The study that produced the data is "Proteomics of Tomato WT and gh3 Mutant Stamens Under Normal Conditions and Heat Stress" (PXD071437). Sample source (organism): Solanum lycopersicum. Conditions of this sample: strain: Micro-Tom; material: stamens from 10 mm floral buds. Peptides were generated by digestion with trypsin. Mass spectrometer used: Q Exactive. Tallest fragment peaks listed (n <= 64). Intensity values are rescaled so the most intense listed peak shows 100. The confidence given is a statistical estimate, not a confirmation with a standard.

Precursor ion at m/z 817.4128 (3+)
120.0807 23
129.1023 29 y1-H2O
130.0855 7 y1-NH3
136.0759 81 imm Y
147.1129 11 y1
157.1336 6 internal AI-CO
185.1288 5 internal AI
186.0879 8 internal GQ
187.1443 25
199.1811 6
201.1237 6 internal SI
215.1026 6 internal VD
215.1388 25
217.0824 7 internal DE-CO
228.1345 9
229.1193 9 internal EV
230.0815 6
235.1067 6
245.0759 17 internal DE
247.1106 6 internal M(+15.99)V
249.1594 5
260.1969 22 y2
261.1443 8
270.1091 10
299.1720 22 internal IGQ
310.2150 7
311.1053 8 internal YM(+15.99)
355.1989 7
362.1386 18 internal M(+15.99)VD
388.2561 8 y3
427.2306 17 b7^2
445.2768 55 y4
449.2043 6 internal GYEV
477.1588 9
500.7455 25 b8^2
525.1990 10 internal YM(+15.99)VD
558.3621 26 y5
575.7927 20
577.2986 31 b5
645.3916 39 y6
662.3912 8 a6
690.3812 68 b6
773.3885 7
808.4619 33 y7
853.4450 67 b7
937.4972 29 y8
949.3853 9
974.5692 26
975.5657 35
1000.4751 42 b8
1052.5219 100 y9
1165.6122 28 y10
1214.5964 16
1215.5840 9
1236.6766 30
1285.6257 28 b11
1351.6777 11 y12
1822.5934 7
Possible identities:
- KGYEVLYM(+15.99)VDAIDEYSIGQLK: near certain
Monoisotopic mass: 2449.2087 Da
Error: +3.2 ppm
Share of listed intensity explained: 75%
Bond coverage: 15 of 20
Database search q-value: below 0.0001
Neutral mass: 2449.217 Da
Stretches of unproven order: K1-V5, D10-A11